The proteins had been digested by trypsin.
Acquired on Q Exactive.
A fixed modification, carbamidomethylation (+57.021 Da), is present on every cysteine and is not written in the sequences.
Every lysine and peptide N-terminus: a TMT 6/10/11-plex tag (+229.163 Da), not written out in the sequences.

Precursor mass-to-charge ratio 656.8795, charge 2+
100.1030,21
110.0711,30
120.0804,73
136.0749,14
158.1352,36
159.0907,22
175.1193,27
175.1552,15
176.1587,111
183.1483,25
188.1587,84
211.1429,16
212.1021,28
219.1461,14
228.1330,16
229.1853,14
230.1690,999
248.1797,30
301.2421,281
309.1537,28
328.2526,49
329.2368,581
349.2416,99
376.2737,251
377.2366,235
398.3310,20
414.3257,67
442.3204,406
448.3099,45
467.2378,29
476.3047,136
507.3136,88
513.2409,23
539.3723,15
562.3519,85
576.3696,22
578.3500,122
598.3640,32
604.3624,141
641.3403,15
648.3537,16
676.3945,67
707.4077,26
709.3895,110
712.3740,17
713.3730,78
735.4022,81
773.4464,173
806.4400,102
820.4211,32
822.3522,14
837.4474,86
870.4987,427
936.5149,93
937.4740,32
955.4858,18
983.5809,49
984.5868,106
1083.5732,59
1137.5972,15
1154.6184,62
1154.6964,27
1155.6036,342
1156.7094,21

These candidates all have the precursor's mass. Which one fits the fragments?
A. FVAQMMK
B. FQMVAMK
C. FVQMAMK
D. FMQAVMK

Answer: C
Count of matched b and y ions: 8 for A, 8 for B, 12 for C and 6 for D.

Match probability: 99%
Assignments:
y1: 376.2737
y2: 507.3136
y3: 578.3500
y4: 709.3895
y5: 837.4474
y6: 936.5149
b1: 377.2366
b2: 476.3047
b3: 604.3624
b4: 735.4022
b5: 806.4400
b6: 937.4740
y5-NH3: 820.4211
a1: 349.2416
a2: 448.3099
a3: 576.3696
a4: 707.4077
F immonium: 120.0804
tag ion: 230.1690